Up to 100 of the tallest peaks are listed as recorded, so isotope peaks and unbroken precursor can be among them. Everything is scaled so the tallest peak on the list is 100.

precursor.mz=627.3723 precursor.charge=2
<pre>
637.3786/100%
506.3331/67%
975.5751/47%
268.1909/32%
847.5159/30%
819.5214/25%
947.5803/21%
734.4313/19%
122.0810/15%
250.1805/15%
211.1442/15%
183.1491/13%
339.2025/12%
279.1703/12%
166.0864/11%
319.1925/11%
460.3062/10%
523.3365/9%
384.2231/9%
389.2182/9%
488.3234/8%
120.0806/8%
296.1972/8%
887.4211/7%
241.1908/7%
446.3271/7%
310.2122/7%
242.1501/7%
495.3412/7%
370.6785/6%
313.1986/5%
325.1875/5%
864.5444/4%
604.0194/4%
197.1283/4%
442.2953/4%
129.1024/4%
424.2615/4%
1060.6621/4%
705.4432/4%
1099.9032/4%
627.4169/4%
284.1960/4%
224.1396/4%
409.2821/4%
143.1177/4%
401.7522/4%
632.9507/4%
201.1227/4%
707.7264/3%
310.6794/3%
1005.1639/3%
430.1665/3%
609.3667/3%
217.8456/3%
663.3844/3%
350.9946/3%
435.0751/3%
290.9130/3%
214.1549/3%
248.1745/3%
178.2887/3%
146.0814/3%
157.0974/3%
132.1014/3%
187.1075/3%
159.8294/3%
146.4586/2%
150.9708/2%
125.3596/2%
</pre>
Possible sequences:
1. GVRPINPLQLF (99%)
Mods: none
Elemental formula: C59H96N16O14
Monoisotopic mass: 1252.7292 Da
From protein: Nucleolin homolog 1 (nucl-1, O45181)
Residues: 631-641
Organism: Caenorhabditis elegans
Peptide ends: one end was not made by the enzyme
Stretches of unproven order: G1-V2, P4-I5
Peaks accounted for: y1 +F (166.0864); y2 +L (279.1703); b2 +GV (157.0974); b3 +R (313.1986); b5 +PI (523.3365); b6 +N (637.3786); b6^2 (319.1925); b7 +P (734.4313); b8 +L (847.5159); b8^2 (424.2615); b9 +Q (975.5751); y3-18 (389.2182); b6-17^2 (310.6794); a2 (129.1024); a5 (495.3412); a8 (819.5214); a9 (947.5803); internal PIN (325.1875); internal PLQ (339.2025); internal PINPLQ (663.3844); immonium F (120.0806)

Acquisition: The sample was obtained from Caenorhabditis elegans. Recorded for this sample: strain: syp-4::ha(ie29); gfp::cosa-1(meIs8); genotype: HA-tagged SYP-4, GFP-tagged COSA-1; material: meiotic nuclei from germline; time: young adult (48 hours after L1); medium: peptone-enriched nematode growth medium with E. coli OP50; treatment: bait: anti-HA antibody (SYP-4::HA); extract: anti-HA immunoprecipitation, in-gel digestion. enzyme=chymotrypsin.